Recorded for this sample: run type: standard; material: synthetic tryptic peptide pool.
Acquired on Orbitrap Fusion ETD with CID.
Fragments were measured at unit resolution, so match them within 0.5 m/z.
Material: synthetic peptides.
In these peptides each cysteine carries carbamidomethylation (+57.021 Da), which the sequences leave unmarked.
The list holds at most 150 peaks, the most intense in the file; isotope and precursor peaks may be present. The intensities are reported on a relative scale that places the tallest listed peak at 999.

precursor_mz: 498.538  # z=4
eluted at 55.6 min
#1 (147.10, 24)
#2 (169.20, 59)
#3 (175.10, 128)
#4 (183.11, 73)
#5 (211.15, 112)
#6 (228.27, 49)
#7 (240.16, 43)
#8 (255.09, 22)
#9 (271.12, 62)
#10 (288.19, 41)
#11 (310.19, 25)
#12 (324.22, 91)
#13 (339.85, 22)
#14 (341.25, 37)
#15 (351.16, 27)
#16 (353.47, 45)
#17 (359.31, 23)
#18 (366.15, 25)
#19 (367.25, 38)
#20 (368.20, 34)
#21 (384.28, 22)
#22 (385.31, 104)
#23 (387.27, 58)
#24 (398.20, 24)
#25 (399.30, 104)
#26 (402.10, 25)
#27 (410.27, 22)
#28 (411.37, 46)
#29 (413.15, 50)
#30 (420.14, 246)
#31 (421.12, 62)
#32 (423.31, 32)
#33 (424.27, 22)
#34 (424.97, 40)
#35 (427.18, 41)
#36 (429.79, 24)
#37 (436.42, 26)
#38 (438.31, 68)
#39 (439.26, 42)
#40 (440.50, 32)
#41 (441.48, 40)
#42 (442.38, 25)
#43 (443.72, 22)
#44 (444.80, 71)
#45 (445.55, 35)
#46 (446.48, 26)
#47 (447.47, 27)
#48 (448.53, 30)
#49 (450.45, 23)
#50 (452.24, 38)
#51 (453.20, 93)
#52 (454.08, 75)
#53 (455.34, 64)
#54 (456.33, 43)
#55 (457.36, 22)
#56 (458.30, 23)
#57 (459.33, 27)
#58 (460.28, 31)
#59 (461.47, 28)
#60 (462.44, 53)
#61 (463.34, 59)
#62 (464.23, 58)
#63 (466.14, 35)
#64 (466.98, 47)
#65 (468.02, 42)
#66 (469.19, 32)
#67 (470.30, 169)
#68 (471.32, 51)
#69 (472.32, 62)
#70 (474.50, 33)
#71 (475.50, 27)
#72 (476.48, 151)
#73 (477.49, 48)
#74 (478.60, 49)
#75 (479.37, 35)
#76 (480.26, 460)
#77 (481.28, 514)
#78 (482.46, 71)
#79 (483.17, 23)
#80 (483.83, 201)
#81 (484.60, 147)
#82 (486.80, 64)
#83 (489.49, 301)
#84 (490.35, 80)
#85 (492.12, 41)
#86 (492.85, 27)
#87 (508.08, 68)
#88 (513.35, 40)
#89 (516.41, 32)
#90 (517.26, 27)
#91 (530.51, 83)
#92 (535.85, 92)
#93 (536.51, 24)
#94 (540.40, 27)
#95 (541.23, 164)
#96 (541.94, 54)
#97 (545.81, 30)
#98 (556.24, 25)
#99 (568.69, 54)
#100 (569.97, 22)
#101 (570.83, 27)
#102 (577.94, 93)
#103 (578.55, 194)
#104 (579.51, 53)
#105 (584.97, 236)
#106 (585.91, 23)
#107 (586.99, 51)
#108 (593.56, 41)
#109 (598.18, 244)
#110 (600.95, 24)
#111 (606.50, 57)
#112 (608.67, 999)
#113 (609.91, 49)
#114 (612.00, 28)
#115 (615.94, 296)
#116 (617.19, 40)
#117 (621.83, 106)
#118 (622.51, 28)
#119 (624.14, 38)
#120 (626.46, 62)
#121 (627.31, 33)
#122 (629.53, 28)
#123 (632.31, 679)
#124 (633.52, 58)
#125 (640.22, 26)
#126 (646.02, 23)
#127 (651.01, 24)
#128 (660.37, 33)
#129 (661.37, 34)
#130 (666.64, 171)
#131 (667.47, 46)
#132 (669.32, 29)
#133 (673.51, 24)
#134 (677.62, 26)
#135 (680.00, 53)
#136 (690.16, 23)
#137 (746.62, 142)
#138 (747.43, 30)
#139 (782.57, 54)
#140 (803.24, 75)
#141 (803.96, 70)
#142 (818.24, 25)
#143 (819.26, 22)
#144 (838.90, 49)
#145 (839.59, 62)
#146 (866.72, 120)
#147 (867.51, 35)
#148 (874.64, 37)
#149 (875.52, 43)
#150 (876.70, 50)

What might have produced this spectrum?
1. PAAFLCHLDNLLRPLLK, 99%

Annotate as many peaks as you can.
608.67 y15+++, 632.31 y16+++, 615.94 b16+++, 598.18 y10++, 584.97 y14+++, 483.83 y8++, 666.64 y11++, 470.30 y4, 541.23 y9++, 746.62 y12++, 866.72 b15++, 399.30 b7++ or y10+++, 535.85 y13+++, 387.27 b4, 471.32 y4 isotope, 240.16 b3, 660.37 b6, 147.10 y1

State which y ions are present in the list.
y1, y4, y8, y9, y10, y11, y12, y13, y14, y15 and y16.